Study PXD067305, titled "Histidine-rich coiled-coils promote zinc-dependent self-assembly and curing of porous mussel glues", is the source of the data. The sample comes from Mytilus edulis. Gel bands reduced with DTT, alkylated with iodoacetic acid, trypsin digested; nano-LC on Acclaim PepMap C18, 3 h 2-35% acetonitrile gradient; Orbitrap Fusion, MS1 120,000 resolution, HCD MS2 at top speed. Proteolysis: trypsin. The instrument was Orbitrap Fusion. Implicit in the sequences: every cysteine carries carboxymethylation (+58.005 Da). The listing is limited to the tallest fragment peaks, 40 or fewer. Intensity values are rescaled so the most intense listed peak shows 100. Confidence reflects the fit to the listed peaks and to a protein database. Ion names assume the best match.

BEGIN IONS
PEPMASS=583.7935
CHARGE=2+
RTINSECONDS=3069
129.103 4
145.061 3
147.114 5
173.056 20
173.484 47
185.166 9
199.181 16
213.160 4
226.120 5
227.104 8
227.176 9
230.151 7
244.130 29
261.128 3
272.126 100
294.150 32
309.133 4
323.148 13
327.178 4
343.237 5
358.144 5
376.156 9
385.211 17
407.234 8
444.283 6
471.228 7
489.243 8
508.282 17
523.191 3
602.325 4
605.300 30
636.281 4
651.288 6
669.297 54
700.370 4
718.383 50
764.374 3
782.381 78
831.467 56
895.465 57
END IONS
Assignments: y(1) +K at 147.114, y(2) +M(ox) at 294.150, y(3) +L at 407.234, y(4) +T at 508.282, y(5) +C at 669.297, y(6) +L at 782.381, y(7) +I at 895.465, b(2) +DG at 173.056, b(3) +V at 272.126, b(4) +I at 385.211, y(1)-H2O at 129.103, y(2)-CH4SO at 230.151, y(3)-CH4SO at 343.237, y(4)-CH4SO at 444.283, y(5)-CH4SO at 605.300, y(5)-H2O at 651.288, y(6)-CH4SO at 718.383, y(6)-H2O at 764.374, y(7)-CH4SO at 831.467, a(2) at 145.061, a(3) at 244.130, internal VI-CO at 185.166, internal IL-CO at 199.181, internal VI at 213.160, internal IL at 227.176, internal LM(ox) at 261.128, internal LCT-H2O at 358.144, internal LCT at 376.156, internal ILCT at 489.243, internal CTLM(ox) at 523.191
Sequence: DGVILCTLM(ox)K
Assignment confidence: high, 99%
Chemical formula: C49H87N11O17S2
Intensity explained: 87%
Backbone bonds with an ion: 8 of 9
From protein: Transgelin (MEDL_50287, A0A8S3UAI8)
Protein positions: 83-92
Protein's organism: Mytilus edulis